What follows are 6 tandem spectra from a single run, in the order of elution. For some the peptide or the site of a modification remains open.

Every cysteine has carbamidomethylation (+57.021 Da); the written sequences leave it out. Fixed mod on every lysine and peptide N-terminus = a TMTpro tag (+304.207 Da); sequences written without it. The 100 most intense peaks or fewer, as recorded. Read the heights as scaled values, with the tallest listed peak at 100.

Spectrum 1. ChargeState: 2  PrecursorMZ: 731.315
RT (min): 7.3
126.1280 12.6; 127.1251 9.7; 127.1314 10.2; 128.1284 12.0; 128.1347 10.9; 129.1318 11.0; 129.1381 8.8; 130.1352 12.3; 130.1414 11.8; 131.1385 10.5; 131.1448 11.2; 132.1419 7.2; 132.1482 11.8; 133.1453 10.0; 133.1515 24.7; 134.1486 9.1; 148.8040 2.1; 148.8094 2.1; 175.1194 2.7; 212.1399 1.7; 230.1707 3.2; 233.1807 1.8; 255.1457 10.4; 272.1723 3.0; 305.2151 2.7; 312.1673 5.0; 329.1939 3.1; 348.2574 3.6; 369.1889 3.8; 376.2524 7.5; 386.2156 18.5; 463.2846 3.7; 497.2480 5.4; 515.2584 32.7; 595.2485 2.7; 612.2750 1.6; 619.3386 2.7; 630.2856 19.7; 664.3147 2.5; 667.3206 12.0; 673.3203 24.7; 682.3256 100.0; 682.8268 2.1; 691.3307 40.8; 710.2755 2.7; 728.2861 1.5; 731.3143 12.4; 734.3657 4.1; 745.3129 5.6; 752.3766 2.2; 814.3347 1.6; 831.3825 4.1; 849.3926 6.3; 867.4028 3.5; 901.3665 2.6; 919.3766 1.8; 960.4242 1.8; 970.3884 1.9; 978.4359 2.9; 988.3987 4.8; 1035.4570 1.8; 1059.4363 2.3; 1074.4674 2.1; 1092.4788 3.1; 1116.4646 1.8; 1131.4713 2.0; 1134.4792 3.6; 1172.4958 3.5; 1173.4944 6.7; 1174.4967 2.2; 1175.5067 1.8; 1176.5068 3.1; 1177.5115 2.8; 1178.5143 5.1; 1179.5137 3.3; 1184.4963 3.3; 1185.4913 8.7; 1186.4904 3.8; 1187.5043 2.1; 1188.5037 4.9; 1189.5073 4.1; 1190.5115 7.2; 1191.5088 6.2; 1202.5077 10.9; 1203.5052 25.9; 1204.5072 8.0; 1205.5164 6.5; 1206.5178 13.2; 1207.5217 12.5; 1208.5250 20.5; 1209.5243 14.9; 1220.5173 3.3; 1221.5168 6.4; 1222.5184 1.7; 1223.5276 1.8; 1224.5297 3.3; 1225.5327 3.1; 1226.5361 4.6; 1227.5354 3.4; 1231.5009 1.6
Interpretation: ASSS[Phospho]DDEGGPR - 90%
Calculated monoisotopic mass: 1460.6105 Da; Backbone bonds with an ion: 9 of 10; Protein: A-kinase anchor protein 12 (Akap12, Q9WTQ5)
Identified fragments:
  126.1280 reporter
  127.1251 reporter
  127.1314 reporter
  128.1284 reporter
  128.1347 reporter
  129.1318 reporter
  129.1381 reporter
  130.1352 reporter
  130.1414 reporter
  131.1385 reporter
  131.1448 reporter
  132.1419 reporter
  132.1482 reporter
  133.1453 reporter
  133.1515 reporter
  134.1486 reporter
  175.1194 y1
  255.1457 y2-NH3
  272.1723 y2
  305.2151 intact tag
  312.1673 y3-NH3
  329.1939 y3
  348.2574 a1
  369.1889 y4-NH3
  376.2524 b1
  386.2156 y4
  463.2846 b2
  497.2480 y5-H2O
  515.2584 y5
  612.2750 y6-H2O
  619.3386 b4-H3PO4
  630.2856 y6
  682.3256 precursor-H3PO4²⁺
  682.8268 precursor-H3PO4²⁺+i
  728.2861 y7-NH3
  731.3143 precursor²⁺
  734.3657 b5-H3PO4
  745.3129 y7
  814.3347 b5-H2O
  849.3926 b6-H3PO4
  901.3665 y9-H3PO4
  978.4359 b7-H3PO4
  988.3987 y10-H3PO4
  1035.4570 b8-H3PO4
  1092.4788 b9-H3PO4

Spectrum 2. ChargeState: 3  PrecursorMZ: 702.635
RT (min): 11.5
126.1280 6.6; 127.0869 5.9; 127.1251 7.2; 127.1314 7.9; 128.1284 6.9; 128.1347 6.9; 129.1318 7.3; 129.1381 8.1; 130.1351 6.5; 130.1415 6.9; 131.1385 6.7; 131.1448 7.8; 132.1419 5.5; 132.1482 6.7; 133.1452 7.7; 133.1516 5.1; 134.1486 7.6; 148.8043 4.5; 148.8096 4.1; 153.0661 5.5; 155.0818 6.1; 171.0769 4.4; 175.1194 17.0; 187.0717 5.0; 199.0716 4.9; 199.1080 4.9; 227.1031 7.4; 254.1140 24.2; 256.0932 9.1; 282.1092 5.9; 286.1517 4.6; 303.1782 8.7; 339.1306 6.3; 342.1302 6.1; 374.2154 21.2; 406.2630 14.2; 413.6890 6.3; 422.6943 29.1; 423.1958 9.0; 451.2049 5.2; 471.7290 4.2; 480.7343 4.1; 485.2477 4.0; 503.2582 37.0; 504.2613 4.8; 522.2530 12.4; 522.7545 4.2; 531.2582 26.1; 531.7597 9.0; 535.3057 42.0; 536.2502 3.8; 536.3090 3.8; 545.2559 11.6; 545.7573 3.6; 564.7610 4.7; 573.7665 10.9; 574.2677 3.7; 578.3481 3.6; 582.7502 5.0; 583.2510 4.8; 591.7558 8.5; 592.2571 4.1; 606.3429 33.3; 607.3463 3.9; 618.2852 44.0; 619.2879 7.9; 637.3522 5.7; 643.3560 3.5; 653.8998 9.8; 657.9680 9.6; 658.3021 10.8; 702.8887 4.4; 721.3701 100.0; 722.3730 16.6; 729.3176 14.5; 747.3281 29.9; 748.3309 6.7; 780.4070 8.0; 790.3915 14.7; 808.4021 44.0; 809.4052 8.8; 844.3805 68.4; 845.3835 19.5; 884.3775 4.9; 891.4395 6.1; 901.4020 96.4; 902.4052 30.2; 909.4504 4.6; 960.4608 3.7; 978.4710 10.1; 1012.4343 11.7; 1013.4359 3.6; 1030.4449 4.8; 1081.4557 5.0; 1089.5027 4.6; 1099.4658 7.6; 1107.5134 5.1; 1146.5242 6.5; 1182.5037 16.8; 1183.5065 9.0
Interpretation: TEADSTS[Phospho]EGPEDEAQR - 99%
Calculated monoisotopic mass: 2104.8759 Da; Backbone bonds with an ion: 15 of 15; Protein: Inverted formin-2 (Inf2, Q0GNC1)
Identified fragments:
  126.1280 reporter
  127.0869 internal GP-CO
  127.1251 reporter
  127.1314 reporter
  128.1284 reporter
  128.1347 reporter
  129.1318 reporter
  129.1381 reporter
  130.1351 reporter
  130.1415 reporter
  131.1385 reporter
  131.1448 reporter
  132.1419 reporter
  132.1482 reporter
  133.1452 reporter
  133.1516 reporter
  134.1486 reporter
  155.0818 internal GP
  175.1194 y1
  187.0717 internal AD
  199.1080 internal PE-CO
  227.1031 internal PE
  286.1517 y2-NH3
  303.1782 y2
  342.1302 internal PED
  374.2154 y3
  406.2630 b1
  413.6890 y7-H2O²⁺
  422.6943 y7²⁺
  423.1958 y7²⁺+i
  451.2049 y8²⁺
  485.2477 y4-H2O
  503.2582 y4
  504.2613 y4+i
  535.3057 b2
  536.3090 b2+i
  578.3481 a3
  606.3429 b3
  607.3463 b3+i
  618.2852 y5
  619.2879 y5+i
  721.3701 b4
  722.3730 b4+i
  729.3176 y6-H2O
  747.3281 y6
  748.3309 y6+i
  780.4070 a5
  790.3915 b5-H2O
  808.4021 b5
  809.4052 b5+i
  844.3805 y7
  845.3835 y7+i
  884.3775 y8-NH3
  891.4395 b6-H2O
  901.4020 y8
  902.4052 y8+i
  909.4504 b6
  978.4710 b7-H3PO4
  1012.4343 y9-H2O
  1013.4359 y9-H2O+i
  1030.4449 y9
  1099.4658 y10-H3PO4
  1107.5134 b8-H3PO4

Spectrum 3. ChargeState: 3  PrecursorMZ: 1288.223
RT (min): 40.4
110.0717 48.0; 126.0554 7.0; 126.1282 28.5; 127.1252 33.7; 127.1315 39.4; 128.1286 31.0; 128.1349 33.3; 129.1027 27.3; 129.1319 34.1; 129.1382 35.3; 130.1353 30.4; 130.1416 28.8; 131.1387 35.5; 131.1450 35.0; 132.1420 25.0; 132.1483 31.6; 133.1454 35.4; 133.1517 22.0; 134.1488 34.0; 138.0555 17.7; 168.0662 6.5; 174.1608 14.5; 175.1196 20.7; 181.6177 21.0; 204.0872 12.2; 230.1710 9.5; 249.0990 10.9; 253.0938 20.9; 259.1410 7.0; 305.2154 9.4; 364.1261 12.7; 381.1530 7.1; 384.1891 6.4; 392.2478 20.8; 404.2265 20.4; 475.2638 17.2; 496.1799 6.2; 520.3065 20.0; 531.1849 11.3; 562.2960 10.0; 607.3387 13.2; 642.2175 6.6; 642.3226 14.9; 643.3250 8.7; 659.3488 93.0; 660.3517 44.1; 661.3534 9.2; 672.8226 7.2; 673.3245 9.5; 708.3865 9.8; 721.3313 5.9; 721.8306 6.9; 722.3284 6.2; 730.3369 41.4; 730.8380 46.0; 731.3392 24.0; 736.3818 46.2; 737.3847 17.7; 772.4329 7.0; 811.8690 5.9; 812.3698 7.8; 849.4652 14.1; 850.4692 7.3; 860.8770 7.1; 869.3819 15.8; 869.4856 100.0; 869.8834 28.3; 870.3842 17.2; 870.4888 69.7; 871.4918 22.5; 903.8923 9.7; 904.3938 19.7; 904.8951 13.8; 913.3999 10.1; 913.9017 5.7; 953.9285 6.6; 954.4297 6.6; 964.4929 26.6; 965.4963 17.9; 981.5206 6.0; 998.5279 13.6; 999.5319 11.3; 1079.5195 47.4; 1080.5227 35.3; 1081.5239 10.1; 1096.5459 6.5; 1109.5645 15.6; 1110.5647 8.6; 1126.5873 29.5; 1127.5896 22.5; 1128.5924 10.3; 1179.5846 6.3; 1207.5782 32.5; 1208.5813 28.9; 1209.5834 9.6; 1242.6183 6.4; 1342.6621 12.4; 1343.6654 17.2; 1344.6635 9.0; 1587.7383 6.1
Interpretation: SQSELDDQHDYDS[Phospho]VASDEDTDQEPLPSAGATR - 60%; SQSELDDQHDYDSVAS[Phospho]DEDTDQEPLPSAGATR - 35%
Too few site-determining ions to place the modification firmly.
Protein: ARF GTPase-activating protein GIT1 (Git1, Q68FF6)
Identified fragments (best match):
  110.0717 immonium H
  126.1282 reporter
  127.1252 reporter
  127.1315 reporter
  128.1286 reporter
  128.1349 reporter
  129.1319 reporter
  129.1382 reporter
  130.1353 reporter
  130.1416 reporter
  131.1387 reporter
  131.1450 reporter
  132.1420 reporter
  132.1483 reporter
  133.1454 reporter
  133.1517 reporter
  134.1488 reporter
  175.1196 y1
  253.0938 internal HD
  259.1410 y2-NH3
  305.2154 intact tag
  381.1530 internal DQH
  384.1891 internal PSAGA
  392.2478 b1
  404.2265 y4
  475.2638 y5
  496.1799 internal DDQH
  520.3065 b2
  531.1849 internal HDYD
  562.2960 y6
  607.3387 b3
  642.3226 y7-NH3
  643.3250 y7-NH3+i
  659.3488 y7
  660.3517 y7+i
  661.3534 y7+2i
  672.8226 b9²⁺
  673.3245 b9²⁺+i
  708.3865 a4
  721.3313 b10-H2O²⁺
  721.8306 b10-H2O²⁺+i
  722.3284 b10-H2O²⁺+2i
  730.3369 b10²⁺
  730.8380 b10²⁺+i
  731.3392 b10²⁺+2i
  736.3818 b4
  737.3847 b4+i
  772.4329 y8
  811.8690 b11²⁺
  812.3698 b11²⁺+i
  849.4652 b5
  850.4692 b5+i
  860.8770 b12-NH3²⁺
  869.3819 b12²⁺
  869.4856 y9
  869.8834 b12²⁺+i
  870.3842 b12²⁺+2i
  870.4888 y9+i
  871.4918 y9+2i
  903.8923 b13-H3PO4²⁺
  904.3938 b13-H3PO4²⁺+i
  904.8951 b13-H3PO4²⁺+2i
  964.4929 b6
  965.4963 b6+i
  998.5279 y10
  999.5319 y10+i
  1079.5195 b7
  1080.5227 b7+i
  1081.5239 b7+2i
  1109.5645 y11-NH3
  1110.5647 y11-NH3+i
  1126.5873 y11
  1127.5896 y11+i
  1128.5924 y11+2i
  1179.5846 a8
  1207.5782 b8
  1208.5813 b8+i
  1209.5834 b8+2i
  1342.6621 y13
  1343.6654 y13+i
  1344.6635 y13+2i

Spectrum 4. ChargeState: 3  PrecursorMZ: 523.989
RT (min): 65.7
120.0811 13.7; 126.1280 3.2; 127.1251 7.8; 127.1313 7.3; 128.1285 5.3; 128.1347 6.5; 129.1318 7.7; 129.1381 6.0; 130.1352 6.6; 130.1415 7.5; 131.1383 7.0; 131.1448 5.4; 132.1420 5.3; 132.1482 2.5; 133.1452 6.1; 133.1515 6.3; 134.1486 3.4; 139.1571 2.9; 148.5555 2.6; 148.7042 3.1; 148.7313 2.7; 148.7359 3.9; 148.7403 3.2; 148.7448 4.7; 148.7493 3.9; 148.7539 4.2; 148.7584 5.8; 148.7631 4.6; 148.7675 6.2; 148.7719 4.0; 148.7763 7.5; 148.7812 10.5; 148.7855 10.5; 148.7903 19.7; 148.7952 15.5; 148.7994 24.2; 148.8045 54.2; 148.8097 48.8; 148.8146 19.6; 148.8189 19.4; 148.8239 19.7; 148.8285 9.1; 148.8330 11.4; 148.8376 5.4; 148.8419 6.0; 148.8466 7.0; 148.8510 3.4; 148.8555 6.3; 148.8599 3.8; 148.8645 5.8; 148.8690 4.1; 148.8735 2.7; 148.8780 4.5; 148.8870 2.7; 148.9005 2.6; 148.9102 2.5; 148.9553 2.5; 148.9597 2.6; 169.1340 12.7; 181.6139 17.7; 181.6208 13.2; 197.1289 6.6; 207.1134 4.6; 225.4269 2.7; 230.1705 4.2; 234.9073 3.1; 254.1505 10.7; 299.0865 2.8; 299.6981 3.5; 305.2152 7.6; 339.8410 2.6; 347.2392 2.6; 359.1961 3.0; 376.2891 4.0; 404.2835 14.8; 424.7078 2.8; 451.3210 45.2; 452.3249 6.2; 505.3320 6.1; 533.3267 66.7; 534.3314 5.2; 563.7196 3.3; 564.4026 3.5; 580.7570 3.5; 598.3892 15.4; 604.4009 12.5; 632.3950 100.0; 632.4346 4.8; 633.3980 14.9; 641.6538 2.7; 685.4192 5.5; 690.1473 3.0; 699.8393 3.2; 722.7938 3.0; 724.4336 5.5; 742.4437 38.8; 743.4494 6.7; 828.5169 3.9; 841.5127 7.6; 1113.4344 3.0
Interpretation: VEVPVGSFK - 99%
Calculated monoisotopic mass: 1568.9423 Da; Backbone bonds with an ion: 8 of 8; Protein: Plectin (Plec, Q9QXS1)
Identified fragments:
  120.0811 immonium F
  126.1280 reporter
  127.1251 reporter
  127.1313 reporter
  128.1285 reporter
  128.1347 reporter
  129.1318 reporter
  129.1381 reporter
  130.1352 reporter
  130.1415 reporter
  131.1383 reporter
  131.1448 reporter
  132.1420 reporter
  132.1482 reporter
  133.1452 reporter
  133.1515 reporter
  134.1486 reporter
  254.1505 internal PVG
  299.6981 y2²⁺
  305.2152 intact tag
  376.2891 a1
  404.2835 b1
  451.3210 y1
  452.3249 y1+i
  505.3320 a2
  533.3267 b2
  534.3314 b2+i
  598.3892 y2
  604.4009 a3
  632.3950 b3
  633.3980 b3+i
  685.4192 y3
  724.4336 y4-H2O
  742.4437 y4
  743.4494 y4+i
  828.5169 b5
  841.5127 y5

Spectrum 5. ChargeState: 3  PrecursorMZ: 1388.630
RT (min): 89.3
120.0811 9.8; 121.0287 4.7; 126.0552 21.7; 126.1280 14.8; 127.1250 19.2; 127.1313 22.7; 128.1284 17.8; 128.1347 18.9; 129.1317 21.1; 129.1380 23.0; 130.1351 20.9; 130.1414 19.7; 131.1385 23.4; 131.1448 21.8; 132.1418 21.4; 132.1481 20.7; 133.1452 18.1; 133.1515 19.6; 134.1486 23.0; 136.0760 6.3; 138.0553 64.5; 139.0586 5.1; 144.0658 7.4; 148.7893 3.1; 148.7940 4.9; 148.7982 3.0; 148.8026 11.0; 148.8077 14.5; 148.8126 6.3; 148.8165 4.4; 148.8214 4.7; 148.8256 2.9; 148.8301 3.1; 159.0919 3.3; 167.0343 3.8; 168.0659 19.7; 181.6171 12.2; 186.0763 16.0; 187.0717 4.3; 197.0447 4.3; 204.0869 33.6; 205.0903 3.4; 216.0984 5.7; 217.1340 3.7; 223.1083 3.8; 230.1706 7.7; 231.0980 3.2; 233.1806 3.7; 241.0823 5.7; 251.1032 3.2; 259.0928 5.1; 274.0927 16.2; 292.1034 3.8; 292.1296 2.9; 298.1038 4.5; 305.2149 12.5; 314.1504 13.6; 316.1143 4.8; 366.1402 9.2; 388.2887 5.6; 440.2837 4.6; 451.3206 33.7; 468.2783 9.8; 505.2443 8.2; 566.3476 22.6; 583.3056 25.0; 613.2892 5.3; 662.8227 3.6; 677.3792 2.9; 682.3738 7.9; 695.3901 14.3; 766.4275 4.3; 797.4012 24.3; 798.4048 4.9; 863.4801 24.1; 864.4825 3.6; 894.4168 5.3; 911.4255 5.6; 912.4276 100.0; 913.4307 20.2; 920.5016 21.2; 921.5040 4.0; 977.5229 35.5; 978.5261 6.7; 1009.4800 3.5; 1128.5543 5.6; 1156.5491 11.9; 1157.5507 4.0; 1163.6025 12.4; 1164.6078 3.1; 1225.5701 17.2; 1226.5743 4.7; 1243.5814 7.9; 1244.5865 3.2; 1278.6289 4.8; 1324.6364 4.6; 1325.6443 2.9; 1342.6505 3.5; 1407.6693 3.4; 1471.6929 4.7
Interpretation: YDVDDPFSVEEGFSYATEGESQEDWGGPAEDK - 99%
Calculated monoisotopic mass: 4162.8577 Da; Backbone bonds with an ion: 20 of 31; Protein: Solute carrier family 7 member 14 (Slc7a14, Q8BXR1)
Identified fragments:
  120.0811 immonium F
  126.1280 reporter
  127.1250 reporter
  127.1313 reporter
  128.1284 reporter
  128.1347 reporter
  129.1317 reporter
  129.1380 reporter
  130.1351 reporter
  130.1414 reporter
  131.1385 reporter
  131.1448 reporter
  132.1418 reporter
  132.1481 reporter
  133.1452 reporter
  133.1515 reporter
  134.1486 reporter
  136.0760 immonium Y
  159.0919 immonium W
  187.0717 internal EG
  216.0984 internal SQ
  223.1083 internal SY-CO
  231.0980 internal TE
  241.0823 internal EE-H2O
  251.1032 internal SY
  259.0928 internal EE
  292.1296 internal GFS
  298.1038 internal EEG-H2O
  305.2149 intact tag
  316.1143 internal EEG
  440.2837 a1
  451.3206 y1
  468.2783 b1
  566.3476 y2
  583.3056 b2
  677.3792 y3-H2O
  682.3738 b3
  695.3901 y3
  766.4275 y4
  797.4012 b4
  798.4048 b4+i
  863.4801 y5
  864.4825 y5+i
  894.4168 b5-H2O
  912.4276 b5
  913.4307 b5+i
  920.5016 y6
  921.5040 y6+i
  977.5229 y7
  978.5261 y7+i
  1009.4800 b6
  1128.5543 a7
  1156.5491 b7
  1157.5507 b7+i
  1163.6025 y8
  1164.6078 y8+i
  1225.5701 b8-H2O
  1226.5743 b8-H2O+i
  1243.5814 b8
  1244.5865 b8+i
  1278.6289 y9
  1324.6364 b9-H2O
  1325.6443 b9-H2O+i
  1342.6505 b9
  1407.6693 y10
  1471.6929 b10

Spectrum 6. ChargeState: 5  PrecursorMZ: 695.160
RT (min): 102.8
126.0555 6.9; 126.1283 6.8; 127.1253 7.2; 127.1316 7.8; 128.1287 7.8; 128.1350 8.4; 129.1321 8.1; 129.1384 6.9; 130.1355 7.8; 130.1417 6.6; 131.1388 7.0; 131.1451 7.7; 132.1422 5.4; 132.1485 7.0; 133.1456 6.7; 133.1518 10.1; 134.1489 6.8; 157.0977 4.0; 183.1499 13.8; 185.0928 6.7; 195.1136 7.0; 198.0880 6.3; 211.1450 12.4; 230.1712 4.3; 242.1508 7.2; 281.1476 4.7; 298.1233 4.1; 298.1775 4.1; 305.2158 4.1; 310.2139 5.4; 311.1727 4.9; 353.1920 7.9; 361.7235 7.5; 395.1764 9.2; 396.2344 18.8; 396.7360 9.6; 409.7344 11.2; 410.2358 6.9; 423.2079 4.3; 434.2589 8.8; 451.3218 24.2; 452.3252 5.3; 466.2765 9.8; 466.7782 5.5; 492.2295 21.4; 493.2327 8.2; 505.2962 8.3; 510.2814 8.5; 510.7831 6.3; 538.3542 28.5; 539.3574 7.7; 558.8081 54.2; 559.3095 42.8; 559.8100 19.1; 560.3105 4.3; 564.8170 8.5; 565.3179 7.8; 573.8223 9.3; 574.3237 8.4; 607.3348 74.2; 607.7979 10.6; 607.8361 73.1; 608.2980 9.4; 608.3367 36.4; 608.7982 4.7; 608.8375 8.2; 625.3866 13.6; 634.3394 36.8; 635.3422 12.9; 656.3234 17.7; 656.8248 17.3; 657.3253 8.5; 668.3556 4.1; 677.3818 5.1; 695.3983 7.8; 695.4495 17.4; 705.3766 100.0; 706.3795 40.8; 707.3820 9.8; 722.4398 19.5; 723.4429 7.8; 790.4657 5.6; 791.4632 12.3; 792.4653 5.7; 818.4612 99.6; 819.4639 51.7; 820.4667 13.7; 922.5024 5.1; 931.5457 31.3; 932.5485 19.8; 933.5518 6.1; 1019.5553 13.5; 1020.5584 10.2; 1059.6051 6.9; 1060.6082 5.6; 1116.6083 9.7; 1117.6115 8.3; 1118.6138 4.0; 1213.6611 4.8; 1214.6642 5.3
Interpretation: EAEALLQSMGLTTDSPIVPPPMS[Phospho]PSSK - 99%
Calculated monoisotopic mass: 3470.7575 Da; Backbone bonds with an ion: 13 of 26; Protein: Cytoplasmic dynein 1 intermediate chain 2 (Dync1i2, O88487)
Identified fragments:
  126.1283 reporter
  127.1253 reporter
  127.1316 reporter
  128.1287 reporter
  128.1350 reporter
  129.1321 reporter
  129.1384 reporter
  130.1355 reporter
  130.1417 reporter
  131.1388 reporter
  131.1451 reporter
  132.1422 reporter
  132.1485 reporter
  133.1456 reporter
  133.1518 reporter
  134.1489 reporter
  157.0977 internal SP-CO
  183.1499 internal PI-CO
  185.0928 internal SP
  195.1136 internal PP
  211.1450 internal PI
  242.1508 internal LQ
  298.1775 internal SPI
  305.2158 intact tag
  310.2139 internal PIV
  361.7235 y4²⁺
  396.2344 y5-H3PO4²⁺
  396.7360 y5-H3PO4²⁺+i
  423.2079 internal PPPM
  434.2589 b1
  451.3218 y1
  452.3252 y1+i
  505.2962 b2
  510.2814 y7-H3PO4²⁺
  510.7831 y7-H3PO4²⁺+i
  538.3542 y2
  539.3574 y2+i
  558.8081 y8-H3PO4²⁺
  559.3095 y8-H3PO4²⁺+i
  559.8100 y8-H3PO4²⁺+2i
  560.3105 y8-H3PO4²⁺+3i
  607.3348 y9-H3PO4²⁺
  607.7979 y8²⁺
  607.8361 y9-H3PO4²⁺+i
  608.2980 y8²⁺+i
  608.3367 y9-H3PO4²⁺+2i
  608.7982 y8²⁺+2i
  608.8375 y9-H3PO4²⁺+3i
  625.3866 y3
  634.3394 b3
  635.3422 b3+i
  656.3234 y9²⁺
  656.8248 y9²⁺+i
  657.3253 y9²⁺+2i
  677.3818 a4
  705.3766 b4
  706.3795 b4+i
  707.3820 b4+2i
  722.4398 y4
  723.4429 y4+i
  790.4657 a5
  791.4632 y5-H3PO4
  792.4653 y5-H3PO4+i
  818.4612 b5
  819.4639 b5+i
  820.4667 b5+2i
  922.5024 y6-H3PO4
  931.5457 b6
  932.5485 b6+i
  933.5518 b6+2i
  1019.5553 y7-H3PO4
  1020.5584 y7-H3PO4+i
  1059.6051 b7
  1060.6082 b7+i
  1116.6083 y8-H3PO4
  1117.6115 y8-H3PO4+i
  1118.6138 y8-H3PO4+2i
  1213.6611 y9-H3PO4
  1214.6642 y9-H3PO4+i

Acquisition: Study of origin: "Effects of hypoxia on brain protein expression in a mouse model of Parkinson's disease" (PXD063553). Sample species: Mus musculus. Experimental condition: strain: C57BL/6J; material: substantia nigra; extract: phosphopeptide enrichment (Fe-NTA); method: TMTpro multiplex, Orbitrap LC-MS/MS; mixed conditions: alpha-synuclein monomer or preformed fibril injection, normoxia (21% oxygen) or hypoxia (11% oxygen). Protease used: trypsin. Method used for fragmentation: HCD.